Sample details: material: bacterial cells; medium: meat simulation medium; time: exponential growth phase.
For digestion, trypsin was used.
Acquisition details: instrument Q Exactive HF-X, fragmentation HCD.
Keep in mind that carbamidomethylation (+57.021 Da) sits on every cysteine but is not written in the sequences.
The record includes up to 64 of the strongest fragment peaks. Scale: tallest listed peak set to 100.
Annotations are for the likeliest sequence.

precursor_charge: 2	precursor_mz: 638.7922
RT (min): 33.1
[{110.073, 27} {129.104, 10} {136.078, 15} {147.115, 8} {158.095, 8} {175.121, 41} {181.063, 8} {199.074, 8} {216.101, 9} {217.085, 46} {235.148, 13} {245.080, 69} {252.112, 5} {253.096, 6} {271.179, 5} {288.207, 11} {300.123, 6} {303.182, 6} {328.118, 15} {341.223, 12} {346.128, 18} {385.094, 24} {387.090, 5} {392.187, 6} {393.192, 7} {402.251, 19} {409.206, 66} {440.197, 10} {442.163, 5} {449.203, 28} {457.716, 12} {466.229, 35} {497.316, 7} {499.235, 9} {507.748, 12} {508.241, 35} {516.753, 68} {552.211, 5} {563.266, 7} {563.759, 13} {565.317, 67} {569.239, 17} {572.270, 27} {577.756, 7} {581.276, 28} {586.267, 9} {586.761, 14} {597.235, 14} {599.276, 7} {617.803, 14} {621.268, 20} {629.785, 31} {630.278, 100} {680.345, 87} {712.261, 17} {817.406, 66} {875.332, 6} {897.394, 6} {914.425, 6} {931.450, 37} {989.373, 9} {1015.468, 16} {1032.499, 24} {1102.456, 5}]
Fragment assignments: 175.121 y1 +R, 288.207 y2 +L, 402.251 y3 +N, 565.317 y4 +Y, 680.345 y5 +D, 817.406 y6 +H, 409.206 y6^2, 931.450 y7 +N, 466.229 y7^2, 1032.499 y8 +T, 516.753 y8^2, 581.276 y9^2 +E, 245.080 b2 +DE, 346.128 b3 +T, 597.235 b5 +NH, 712.261 b6 +D, 875.332 b7 +Y, 989.373 b8 +N, 1102.456 b9 +L, 158.095 y1-17, 271.179 y2-17, 914.425 y7-17, 457.716 y7-17^2, 1015.468 y8-17, 507.748 y8-18^2, 508.241 y8-17^2, 572.270 y9-18^2, 328.118 b3-18, 442.163 b4-18, 217.085 a2, 569.239 a5, 629.785 precursor-18^2, 630.278 precursor-17^2, 216.101 TN internal, 252.112 NH internal, 253.096 HD internal, 110.073 imm(H), 136.078 imm(Y)
Putative peptide: DETNHDYNLR
Confidence: confident
Modifications: none | Chemical formula: C52H77N17O21 | Precursor error: +17.1 ppm | Matched intensity: 80% | Cleavages seen: 9 of 9 | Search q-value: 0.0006 | From protein: Iron-containing alcohol dehydrogenase (RAK27_15485, A0AAW9K951) | Position in protein: 238-247 | Peptide ends: one end was not made by the enzyme | Residues the ladder does not order: none